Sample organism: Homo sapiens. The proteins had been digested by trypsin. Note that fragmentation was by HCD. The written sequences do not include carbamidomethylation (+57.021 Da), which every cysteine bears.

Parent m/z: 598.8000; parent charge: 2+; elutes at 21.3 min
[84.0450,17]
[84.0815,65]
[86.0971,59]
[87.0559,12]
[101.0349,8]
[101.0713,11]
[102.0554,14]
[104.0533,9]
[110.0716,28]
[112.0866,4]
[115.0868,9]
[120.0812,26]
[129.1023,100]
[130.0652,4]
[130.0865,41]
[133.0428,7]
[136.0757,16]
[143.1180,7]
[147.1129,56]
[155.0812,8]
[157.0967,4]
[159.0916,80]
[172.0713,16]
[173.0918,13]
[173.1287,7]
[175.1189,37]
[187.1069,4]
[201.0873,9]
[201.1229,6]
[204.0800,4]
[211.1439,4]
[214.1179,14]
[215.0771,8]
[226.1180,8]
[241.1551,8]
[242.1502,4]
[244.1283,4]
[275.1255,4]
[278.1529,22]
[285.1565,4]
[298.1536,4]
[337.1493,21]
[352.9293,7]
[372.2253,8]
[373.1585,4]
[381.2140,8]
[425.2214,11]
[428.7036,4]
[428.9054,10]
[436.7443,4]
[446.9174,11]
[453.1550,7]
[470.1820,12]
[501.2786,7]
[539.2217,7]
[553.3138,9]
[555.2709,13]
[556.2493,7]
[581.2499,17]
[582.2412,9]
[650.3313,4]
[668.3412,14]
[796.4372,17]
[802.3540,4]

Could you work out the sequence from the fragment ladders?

The precursor, m/z 598.8000 with charge state 2+, has neutral mass 1195.585 Da.

y ladder (C-terminus first), start = water + proton (19.018):
y1 147.1129: +128.0951 = K
y2 278.1529: +131.0400 = M
y3 425.2214: +147.0685 = F
y4 553.3138: +128.0924 = K
y5 668.3412: +115.0274 = D
y6 796.4372: +128.0960 = K
From the last y ion up to MH+: 400.16 = a gap that this step does not resolve

The b series is read from the N-terminus and starts from a proton (1.007):
b1 101.0349: +100.0276 = G with the terminal +43.01
b2 215.0771: +114.0422 = N

Given the precursor mass, the b ion at 215.0771 and the y ion at 796.4372 break bonds that are 186.09 apart: W

The match is the peptide [Carbamyl]-GNWKDKFMK. Its calculated mass is 1195.581 Da.

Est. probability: 99%
Peaks accounted for: {"84.0815": "Imm-K-NH3", "87.0559": "Imm-N", "101.0349": "b1+", "104.0533": "Imm-M", "120.0812": "Imm-F", "129.1023": "y1-H2O+", "130.0865": "y1-NH3+", "147.1129": "y1+", "159.0916": "Imm-W", "215.0771": "b2+", "278.1529": "y2+", "372.2253": "internal KDK", "373.1585": "a3+", "425.2214": "y3+", "553.3138": "y4+", "650.3313": "y5-H2O+", "668.3412": "y5+", "796.4372": "y6+"}